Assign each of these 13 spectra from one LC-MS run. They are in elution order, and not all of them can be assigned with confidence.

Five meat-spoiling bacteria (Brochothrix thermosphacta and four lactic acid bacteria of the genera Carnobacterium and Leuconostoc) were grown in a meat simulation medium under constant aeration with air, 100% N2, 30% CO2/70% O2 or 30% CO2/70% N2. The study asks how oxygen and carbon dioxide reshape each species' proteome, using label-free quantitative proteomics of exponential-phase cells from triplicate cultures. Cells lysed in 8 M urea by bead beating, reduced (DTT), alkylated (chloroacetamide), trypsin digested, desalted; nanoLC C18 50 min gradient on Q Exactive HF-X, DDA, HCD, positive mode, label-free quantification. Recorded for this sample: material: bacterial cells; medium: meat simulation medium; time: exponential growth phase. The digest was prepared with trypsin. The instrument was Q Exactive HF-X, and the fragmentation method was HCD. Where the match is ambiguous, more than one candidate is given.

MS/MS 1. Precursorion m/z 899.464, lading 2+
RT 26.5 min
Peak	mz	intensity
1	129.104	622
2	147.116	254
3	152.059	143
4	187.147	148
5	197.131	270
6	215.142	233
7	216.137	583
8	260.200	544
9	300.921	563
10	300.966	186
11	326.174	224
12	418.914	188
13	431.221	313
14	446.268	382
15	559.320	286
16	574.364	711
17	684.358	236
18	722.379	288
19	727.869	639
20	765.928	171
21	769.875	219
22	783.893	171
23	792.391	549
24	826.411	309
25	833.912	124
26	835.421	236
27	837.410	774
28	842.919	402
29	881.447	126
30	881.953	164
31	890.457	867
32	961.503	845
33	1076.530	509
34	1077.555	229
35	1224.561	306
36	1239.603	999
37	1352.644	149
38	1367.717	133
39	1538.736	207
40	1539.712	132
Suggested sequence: ITESKYDGTNDKGELK
Reliability: confident
Alternatives: none close
Elemental formula: C76H124N20O30; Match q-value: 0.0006
Fragment annotation: 147.116: y1, 260.200: y2, 446.268: y4, 574.364: y5, 961.503: y9, 1076.530: y10, 1239.603: y11, 1367.717: y12, 684.358: y12^2, 727.869: y13^2, 792.391: y14^2, 842.919: y15^2, 215.142: b2, 431.221: b4, 559.320: b5, 722.379: b6, 837.410: b7, 1224.561: b11, 1352.644: b12, 1538.736: b14, 769.875: b14^2, 826.411: b15^2, 129.104: y1-H2O, 783.893: y14-NH3^2, 833.912: y15-H2O^2, 197.131: b2-H2O, 326.174: b3-H2O, 187.147: a2, 890.457: parent-H2O^2, 216.137: internal-SK

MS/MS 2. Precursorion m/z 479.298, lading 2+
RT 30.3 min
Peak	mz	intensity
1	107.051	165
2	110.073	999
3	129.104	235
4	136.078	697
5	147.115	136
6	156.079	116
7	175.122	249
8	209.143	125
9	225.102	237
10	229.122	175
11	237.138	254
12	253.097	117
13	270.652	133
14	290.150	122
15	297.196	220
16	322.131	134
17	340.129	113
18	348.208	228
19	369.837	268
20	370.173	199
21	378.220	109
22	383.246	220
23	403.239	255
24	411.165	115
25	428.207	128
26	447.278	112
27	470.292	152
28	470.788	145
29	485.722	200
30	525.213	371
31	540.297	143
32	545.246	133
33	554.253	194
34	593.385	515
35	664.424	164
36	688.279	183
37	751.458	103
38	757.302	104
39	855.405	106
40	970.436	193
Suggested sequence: QALDAALKK
Reliability: probable
Alternatives: none close
Elemental formula: C42H76N12O13; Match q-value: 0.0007
Fragment annotation: 147.115: y1, 428.207: b4, 470.292: parent-H2O^2

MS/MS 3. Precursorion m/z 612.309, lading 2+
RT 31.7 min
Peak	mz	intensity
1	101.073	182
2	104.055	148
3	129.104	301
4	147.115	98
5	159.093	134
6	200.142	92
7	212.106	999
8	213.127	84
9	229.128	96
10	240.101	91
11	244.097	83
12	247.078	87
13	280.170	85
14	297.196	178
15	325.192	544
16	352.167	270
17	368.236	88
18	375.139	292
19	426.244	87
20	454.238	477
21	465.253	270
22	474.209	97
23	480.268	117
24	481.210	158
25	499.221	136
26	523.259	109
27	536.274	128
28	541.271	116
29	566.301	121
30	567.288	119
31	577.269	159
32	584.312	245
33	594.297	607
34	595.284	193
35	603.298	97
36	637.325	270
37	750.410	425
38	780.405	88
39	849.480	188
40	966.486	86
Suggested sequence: MDQVLTSTSNK
Reliability: confident
Alternatives: none close
Elemental formula: C49H86N14O20S; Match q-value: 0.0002
Fragment annotation: 147.115: y1, 536.274: y5, 637.325: y6, 750.410: y7, 849.480: y8, 247.078: b2, 375.139: b3, 474.209: b4, 129.104: y1-H2O, 480.268: y9-H2O^2, 101.073: Imm-Q, 104.055: Imm-M

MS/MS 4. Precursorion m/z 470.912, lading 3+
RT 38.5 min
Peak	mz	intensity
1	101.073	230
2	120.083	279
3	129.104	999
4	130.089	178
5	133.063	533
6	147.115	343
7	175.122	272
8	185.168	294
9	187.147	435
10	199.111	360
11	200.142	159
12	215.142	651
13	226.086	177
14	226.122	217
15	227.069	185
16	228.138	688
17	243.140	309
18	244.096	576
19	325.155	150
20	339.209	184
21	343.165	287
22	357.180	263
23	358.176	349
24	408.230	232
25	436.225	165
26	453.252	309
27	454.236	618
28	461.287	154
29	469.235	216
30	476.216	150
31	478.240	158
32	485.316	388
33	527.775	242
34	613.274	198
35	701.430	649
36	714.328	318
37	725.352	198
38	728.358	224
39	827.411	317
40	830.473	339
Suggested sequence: DQLVQLTHDADR
Reliability: confident
Alternatives: none close
Elemental formula: C58H95N19O22; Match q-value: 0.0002
Fragment annotation: 175.122: y1, 476.216: y4, 613.274: y5, 714.328: y6, 827.411: y7, 478.240: y8^2, 527.775: y9^2, 244.096: b2, 357.180: b3, 469.235: y8-H2O^2, 226.086: b2-H2O, 227.069: b2-NH3, 101.073: Imm-Q

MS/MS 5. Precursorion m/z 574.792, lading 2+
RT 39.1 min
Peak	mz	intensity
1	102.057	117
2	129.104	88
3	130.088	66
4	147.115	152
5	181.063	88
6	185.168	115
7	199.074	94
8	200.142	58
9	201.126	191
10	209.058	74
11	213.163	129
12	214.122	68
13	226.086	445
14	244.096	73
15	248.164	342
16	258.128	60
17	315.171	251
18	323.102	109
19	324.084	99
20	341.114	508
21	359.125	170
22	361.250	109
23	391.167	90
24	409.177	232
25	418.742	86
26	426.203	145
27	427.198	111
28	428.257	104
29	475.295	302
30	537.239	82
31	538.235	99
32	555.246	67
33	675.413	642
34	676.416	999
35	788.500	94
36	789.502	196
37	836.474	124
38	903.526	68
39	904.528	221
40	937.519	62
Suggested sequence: AWADATDTIGK
Reliability: possible
Alternatives: none close
Fragment annotation: 147.115: y1, 258.128: b2, 130.088: y1-NH3

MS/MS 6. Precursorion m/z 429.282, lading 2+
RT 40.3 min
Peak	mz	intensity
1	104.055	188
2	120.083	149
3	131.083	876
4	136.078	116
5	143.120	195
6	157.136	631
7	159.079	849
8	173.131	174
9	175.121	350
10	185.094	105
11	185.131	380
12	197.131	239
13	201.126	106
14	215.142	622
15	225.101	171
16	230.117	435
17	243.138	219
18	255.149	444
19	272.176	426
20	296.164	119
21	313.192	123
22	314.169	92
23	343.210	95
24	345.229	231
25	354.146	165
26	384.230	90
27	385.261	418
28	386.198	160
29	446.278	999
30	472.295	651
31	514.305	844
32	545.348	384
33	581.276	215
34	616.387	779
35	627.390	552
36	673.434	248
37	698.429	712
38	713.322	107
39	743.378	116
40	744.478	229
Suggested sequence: IALQAITK
Reliability: possible
Alternatives: none close
Fragment annotation: 673.434: y6, 185.131: b2, 157.136: a2

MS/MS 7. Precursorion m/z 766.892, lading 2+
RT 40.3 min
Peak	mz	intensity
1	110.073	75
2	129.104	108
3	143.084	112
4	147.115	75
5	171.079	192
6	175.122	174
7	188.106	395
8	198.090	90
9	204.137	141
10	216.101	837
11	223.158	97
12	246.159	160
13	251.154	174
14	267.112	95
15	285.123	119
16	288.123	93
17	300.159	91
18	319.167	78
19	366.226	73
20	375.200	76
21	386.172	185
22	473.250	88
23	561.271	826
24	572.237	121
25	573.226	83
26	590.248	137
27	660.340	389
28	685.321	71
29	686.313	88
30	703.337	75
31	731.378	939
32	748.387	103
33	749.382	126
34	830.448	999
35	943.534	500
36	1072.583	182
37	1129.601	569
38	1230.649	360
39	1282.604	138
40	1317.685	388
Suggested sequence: NTSTGEIVAVGEEAR
Reliability: confident
Alternatives: none close
Elemental formula: C62H105N19O26; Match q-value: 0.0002
Fragment annotation: 175.122: y1, 246.159: y2, 375.200: y3, 561.271: y5, 660.340: y6, 731.378: y7, 830.448: y8, 943.534: y9, 1072.583: y10, 1129.601: y11, 1230.649: y12, 1317.685: y13, 216.101: b2, 590.248: b6, 703.337: b7, 198.090: b2-H2O, 285.123: b3-H2O, 386.172: b4-H2O, 572.237: b6-H2O, 573.226: b6-NH3, 685.321: b7-H2O, 686.313: b7-NH3, 188.106: a2, 288.123: internal-TGE, 300.159: internal-GEI

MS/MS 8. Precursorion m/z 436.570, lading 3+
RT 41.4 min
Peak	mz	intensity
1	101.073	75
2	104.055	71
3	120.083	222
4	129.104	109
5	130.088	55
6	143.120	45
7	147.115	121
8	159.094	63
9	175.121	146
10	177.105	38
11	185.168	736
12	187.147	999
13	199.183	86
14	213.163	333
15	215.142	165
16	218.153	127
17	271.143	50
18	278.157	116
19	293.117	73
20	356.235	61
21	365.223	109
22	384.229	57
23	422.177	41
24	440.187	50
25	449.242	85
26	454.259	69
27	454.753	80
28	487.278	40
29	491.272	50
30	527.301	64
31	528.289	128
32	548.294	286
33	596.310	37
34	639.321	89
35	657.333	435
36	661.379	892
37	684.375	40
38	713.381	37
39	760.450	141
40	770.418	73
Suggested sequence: MGFEQEGLLKR
Reliability: possible
Alternatives: none close
Fragment annotation: 175.121: y1, 104.055: Imm-M, 120.083: Imm-F

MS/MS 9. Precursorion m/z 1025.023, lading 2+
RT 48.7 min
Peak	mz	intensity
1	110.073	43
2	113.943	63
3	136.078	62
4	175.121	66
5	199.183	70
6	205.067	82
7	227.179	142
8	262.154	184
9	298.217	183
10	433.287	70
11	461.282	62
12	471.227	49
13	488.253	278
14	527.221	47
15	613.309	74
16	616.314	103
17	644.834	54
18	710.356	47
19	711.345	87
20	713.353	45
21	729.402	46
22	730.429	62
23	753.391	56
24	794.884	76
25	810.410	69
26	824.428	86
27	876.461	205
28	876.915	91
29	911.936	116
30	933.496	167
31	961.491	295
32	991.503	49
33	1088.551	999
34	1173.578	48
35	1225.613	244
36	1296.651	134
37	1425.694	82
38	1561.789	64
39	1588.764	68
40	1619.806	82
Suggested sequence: LLAYYEAHPDFIQPESR
Reliability: confident
Alternatives: none close
Elemental formula: C95H137N23O28; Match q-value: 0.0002
Fragment annotation: 175.121: y1, 262.154: y2, 488.253: y4, 616.314: y5, 729.402: y6, 876.461: y7, 991.503: y8, 1088.551: y9, 1225.613: y10, 613.309: y10^2, 1296.651: y11, 1425.694: y12, 713.353: y12^2, 1588.764: y13, 794.884: y13^2, 911.936: y15^2, 227.179: b2, 298.217: b3, 461.282: b4, 753.391: b6, 824.428: b7, 961.491: b8, 1173.578: b10, 1561.789: b13, 471.227: y4-NH3, 199.183: a2, 433.287: a4, 933.496: a8, 527.221: internal-AYYE, 110.073: Imm-H, 136.078: Imm-Y

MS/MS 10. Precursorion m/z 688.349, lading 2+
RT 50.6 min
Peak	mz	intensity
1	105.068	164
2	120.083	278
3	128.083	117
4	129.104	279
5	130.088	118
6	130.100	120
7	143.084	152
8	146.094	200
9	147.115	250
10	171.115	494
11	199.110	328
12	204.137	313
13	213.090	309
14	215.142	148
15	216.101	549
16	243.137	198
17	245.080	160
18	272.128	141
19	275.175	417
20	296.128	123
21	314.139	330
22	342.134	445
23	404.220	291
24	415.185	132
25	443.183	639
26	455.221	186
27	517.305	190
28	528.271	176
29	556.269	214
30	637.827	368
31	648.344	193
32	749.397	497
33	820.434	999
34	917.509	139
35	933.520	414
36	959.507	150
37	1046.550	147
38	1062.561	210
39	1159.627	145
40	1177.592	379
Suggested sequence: TPDEIATMIEAGK
Reliability: confident
Alternatives: none close
Elemental formula: C58H98N14O22S; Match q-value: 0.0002
Fragment annotation: 147.115: y1, 204.137: y2, 275.175: y3, 404.220: y4, 517.305: y5, 648.344: y6, 749.397: y7, 820.434: y8, 933.520: y9, 1062.561: y10, 1177.592: y11, 637.827: y12^2, 199.110: b2, 314.139: b3, 443.183: b4, 556.269: b5, 129.104: y1-H2O, 130.088: y1-NH3, 296.128: b3-H2O, 171.115: a2, 415.185: a4, 528.271: a5, 213.090: internal-PD, 215.142: internal-EI-CO, 243.137: internal-EI, 245.080: internal-DE, 342.134: internal-PDE, 455.221: internal-PDEI

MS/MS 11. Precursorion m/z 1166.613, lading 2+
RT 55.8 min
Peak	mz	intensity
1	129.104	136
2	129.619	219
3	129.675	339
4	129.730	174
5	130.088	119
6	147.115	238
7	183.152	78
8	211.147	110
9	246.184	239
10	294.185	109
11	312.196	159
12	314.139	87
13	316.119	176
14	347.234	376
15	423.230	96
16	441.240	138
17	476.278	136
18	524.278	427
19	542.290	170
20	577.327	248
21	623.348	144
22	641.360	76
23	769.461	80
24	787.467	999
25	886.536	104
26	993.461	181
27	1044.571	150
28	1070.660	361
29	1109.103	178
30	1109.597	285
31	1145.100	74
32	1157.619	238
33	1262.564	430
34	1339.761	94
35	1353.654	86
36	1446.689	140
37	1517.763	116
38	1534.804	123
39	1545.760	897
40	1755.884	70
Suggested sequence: DEAMSFGVRPGDAIVPLTETVK
Reliability: confident
Alternatives: none close
Elemental formula: C102H166N26O34S; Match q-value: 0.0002
Fragment annotation: 147.115: y1, 246.184: y2, 347.234: y3, 476.278: y4, 577.327: y5, 787.467: y7, 886.536: y8, 1070.660: y10, 1339.761: y13, 1044.571: y20^2, 1109.103: y21^2, 316.119: b3, 993.461: b9, 1262.564: b12, 1446.689: b14, 1545.760: b15, 1755.884: b17, 129.104: y1-H2O, 130.088: y1-NH3, 769.461: y7-H2O, 1517.763: a15, 183.152: internal-PL-CO, 211.147: internal-PL, 294.185: internal-PLT-H2O, 312.196: internal-PLT, 441.240: internal-PLTE, 542.290: internal-PLTET, 641.360: internal-PLTETV, 1109.597: y21^2 M+1

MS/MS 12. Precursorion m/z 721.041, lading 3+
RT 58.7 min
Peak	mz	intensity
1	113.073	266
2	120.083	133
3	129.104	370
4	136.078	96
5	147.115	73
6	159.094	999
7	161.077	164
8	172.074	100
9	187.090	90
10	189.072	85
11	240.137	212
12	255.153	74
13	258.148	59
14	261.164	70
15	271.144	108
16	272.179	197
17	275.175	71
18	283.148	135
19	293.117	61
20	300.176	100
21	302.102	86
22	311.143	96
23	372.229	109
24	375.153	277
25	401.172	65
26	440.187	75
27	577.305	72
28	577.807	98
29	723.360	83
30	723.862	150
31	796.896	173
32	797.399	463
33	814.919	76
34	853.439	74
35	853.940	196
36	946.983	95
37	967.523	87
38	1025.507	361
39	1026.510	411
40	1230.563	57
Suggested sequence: GNVVYPDM[Oxidation]LVEHFGLDALR
Reliability: possible
Alternatives: TGNGGLKRHSAFTSHMFANK - unlikely
Different peptides fit this precursor.
Fragment annotation (top candidate): 814.919: y14^2, 172.074: b2, 271.144: b3, 120.083: Imm-F, 136.078: Imm-Y

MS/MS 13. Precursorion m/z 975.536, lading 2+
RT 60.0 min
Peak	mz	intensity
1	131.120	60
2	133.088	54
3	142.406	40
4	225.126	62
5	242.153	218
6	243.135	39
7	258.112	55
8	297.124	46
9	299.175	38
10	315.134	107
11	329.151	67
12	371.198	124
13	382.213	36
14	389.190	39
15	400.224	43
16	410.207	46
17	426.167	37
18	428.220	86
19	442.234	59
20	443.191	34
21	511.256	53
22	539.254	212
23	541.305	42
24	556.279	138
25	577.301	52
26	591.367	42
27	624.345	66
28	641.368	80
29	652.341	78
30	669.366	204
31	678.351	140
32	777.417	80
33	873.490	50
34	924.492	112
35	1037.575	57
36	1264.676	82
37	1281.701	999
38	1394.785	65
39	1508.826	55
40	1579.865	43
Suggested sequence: LQEANIPFLFVTNNTTK
Reliability: confident
Alternatives: none close
Elemental formula: C89H140N22O27; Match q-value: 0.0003
Fragment annotation: 577.301: y5, 678.351: y6, 777.417: y7, 924.492: y8, 1037.575: y9, 1281.701: y11, 1394.785: y12, 1508.826: y13, 1579.865: y14, 242.153: b2, 371.198: b3, 442.234: b4, 556.279: b5, 669.366: b6, 1264.676: y11-NH3, 225.126: b2-NH3, 539.254: b5-NH3, 652.341: b6-NH3, 641.368: a6, 258.112: internal-QE, 297.124: internal-EAN-H2O, 299.175: internal-ANI, 315.134: internal-EAN, 329.151: internal-QEA, 428.220: internal-EANI, 443.191: internal-QEAN